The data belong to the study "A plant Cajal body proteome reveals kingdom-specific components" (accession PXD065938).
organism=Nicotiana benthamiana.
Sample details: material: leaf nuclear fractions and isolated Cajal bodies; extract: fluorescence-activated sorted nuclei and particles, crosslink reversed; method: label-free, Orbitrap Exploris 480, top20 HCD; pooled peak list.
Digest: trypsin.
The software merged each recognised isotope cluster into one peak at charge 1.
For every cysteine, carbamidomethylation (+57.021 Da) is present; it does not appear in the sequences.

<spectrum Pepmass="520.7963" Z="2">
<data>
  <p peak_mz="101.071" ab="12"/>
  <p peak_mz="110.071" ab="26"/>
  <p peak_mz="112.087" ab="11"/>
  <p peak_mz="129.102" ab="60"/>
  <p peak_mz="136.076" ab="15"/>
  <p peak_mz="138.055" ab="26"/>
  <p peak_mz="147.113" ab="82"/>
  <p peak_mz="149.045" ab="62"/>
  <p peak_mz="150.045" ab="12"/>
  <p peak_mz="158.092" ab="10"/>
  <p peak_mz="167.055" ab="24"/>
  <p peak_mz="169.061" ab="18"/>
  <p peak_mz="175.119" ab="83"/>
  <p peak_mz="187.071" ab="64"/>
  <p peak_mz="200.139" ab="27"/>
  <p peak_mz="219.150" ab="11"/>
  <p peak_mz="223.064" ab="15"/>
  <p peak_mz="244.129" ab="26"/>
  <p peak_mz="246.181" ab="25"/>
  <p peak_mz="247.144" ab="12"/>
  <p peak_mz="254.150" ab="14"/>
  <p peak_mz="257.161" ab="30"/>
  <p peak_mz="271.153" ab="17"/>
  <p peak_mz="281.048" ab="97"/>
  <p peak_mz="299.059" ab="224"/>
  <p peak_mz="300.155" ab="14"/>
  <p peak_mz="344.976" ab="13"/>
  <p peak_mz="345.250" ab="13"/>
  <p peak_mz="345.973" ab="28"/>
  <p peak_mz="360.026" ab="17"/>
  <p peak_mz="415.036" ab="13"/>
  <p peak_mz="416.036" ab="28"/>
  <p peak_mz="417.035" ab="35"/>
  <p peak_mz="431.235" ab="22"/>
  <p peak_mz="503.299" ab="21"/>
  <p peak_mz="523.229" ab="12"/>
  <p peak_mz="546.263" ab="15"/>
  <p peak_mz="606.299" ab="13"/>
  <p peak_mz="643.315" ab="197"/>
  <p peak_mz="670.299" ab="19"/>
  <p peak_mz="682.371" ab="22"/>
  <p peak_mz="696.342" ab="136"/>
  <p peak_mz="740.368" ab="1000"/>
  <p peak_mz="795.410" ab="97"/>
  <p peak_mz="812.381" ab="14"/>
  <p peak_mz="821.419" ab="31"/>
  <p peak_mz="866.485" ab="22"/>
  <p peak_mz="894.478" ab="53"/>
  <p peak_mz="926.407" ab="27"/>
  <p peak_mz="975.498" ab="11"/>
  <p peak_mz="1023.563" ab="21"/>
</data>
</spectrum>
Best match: NRPNVDVVK
ID confidence: 0.90
Elemental formula: C44H77N15O14 | Calculated mass: 1039.5774 Da | Mass error: +0.6 ppm | Share of listed intensity explained: 18% | Bonds covered: 4 of 8 | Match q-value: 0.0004 | Precursor neutral mass: 1039.578 Da
Explained peaks:
112.087 → imm R-NH3
129.102 → y1-H2O+
147.113 → y1+
246.181 → y2+
271.153 → b2+
345.250 → y3+
696.342 → b6+
795.410 → b7+
866.485 → a8+
894.478 → b8+